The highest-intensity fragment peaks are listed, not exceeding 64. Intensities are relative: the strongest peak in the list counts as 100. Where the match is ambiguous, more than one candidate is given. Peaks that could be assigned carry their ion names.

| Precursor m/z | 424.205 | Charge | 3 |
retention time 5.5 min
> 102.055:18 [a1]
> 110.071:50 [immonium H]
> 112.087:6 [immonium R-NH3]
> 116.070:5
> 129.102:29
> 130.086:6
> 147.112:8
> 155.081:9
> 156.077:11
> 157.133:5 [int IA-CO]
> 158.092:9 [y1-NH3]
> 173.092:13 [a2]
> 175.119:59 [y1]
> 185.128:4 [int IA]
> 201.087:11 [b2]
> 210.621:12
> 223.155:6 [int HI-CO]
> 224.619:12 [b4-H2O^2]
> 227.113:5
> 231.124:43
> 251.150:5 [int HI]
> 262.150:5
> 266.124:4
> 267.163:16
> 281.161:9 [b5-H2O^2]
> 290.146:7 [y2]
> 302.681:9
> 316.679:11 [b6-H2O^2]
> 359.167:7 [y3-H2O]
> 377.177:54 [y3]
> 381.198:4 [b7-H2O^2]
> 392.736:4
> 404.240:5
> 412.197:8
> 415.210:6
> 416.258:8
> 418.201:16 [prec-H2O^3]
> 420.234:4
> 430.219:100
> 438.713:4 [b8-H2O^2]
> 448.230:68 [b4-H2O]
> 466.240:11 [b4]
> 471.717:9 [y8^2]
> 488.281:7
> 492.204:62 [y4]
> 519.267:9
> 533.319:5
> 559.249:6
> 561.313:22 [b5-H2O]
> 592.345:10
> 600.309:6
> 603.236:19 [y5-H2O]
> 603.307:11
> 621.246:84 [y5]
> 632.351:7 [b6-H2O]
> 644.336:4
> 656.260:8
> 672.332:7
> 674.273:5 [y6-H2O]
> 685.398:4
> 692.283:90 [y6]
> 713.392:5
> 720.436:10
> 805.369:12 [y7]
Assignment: EAKHIAEDSDR, high
Modified residues: none
Elemental formula: C51H83N17O21
Theoretical neutral mass: 1269.5949 Da
Matched intensity: 64%
Bond coverage: 9 of 10
From protein: Tropomyosin beta chain (TPM2, P07951)
Residues: 150-160
Precursor neutral mass: 1269.593 Da
Residues whose order the peaks leave open: E1-A2
Looks chimeric with: RSDEALR (2+), giving y4 488.281, b5 559.249, y5 603.307, b6 672.332

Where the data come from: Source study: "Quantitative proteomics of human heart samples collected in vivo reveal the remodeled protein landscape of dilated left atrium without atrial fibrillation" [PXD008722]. Sample origin: Homo sapiens. Recorded for this sample: material: right atrium biopsy; clinical group: mitral valve regurgitation; fraction: 4. Enzyme: trypsin. These are HCD spectra acquired on Q Exactive.